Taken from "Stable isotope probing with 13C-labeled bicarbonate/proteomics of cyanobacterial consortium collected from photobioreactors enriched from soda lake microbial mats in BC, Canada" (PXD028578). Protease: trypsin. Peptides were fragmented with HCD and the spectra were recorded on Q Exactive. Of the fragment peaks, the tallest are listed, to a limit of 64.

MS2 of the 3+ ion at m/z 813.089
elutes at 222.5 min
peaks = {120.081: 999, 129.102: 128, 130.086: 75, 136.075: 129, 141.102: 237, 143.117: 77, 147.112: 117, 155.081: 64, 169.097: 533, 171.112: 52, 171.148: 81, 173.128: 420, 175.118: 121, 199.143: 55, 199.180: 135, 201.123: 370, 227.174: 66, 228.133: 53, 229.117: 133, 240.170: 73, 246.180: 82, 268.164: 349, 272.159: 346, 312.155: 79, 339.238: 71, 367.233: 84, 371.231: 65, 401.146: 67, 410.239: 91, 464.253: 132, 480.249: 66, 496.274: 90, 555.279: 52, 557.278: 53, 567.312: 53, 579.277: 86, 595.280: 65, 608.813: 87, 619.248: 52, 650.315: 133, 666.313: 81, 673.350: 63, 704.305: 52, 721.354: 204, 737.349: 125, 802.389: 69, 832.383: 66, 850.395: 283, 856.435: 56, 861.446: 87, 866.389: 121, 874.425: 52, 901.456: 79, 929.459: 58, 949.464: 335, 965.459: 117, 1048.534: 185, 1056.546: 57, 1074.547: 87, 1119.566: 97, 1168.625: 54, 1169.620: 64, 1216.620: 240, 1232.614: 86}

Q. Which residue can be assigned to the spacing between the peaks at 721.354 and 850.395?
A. They sit 129.041 apart, and that matches glutamate (E) (residue mass 129.043).

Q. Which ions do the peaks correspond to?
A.
m/z 120.08: F immonium
m/z 129.10: y1-H2O
m/z 130.09: y1-NH3
m/z 141.10: internal PA-CO
m/z 143.12: internal AV-CO
m/z 147.11: y1
m/z 169.10: internal PA
m/z 171.11: internal AV
m/z 171.15: internal VV-CO
m/z 173.13: a2
m/z 199.14: internal VV
m/z 201.12: b2
m/z 228.13: internal AVG
m/z 229.12: internal VE
m/z 246.18: y2
m/z 268.16: internal PAV
m/z 272.16: b3
m/z 367.23: internal PAVV
m/z 371.23: b4
m/z 410.24: b5-H2O
m/z 464.25: y4
m/z 496.27: internal PAVVE
m/z 557.28: b6-H2O
m/z 567.31: internal PAVVEA
m/z 579.28: y5
m/z 608.81: y12^2
m/z 650.32: y6
m/z 721.35: y7
m/z 832.38: y8-H2O
m/z 850.40: y8
m/z 949.46: y9
m/z 1048.53: y10
m/z 1056.55: b11-H2O
m/z 1074.55: b11
m/z 1119.57: y11
m/z 1216.62: y12

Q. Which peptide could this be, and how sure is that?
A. SIAVGM(ox)VETLGFPAVVEAADSMVK
ID confidence: 0.90

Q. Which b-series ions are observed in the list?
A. b2, b3, b4 and b11.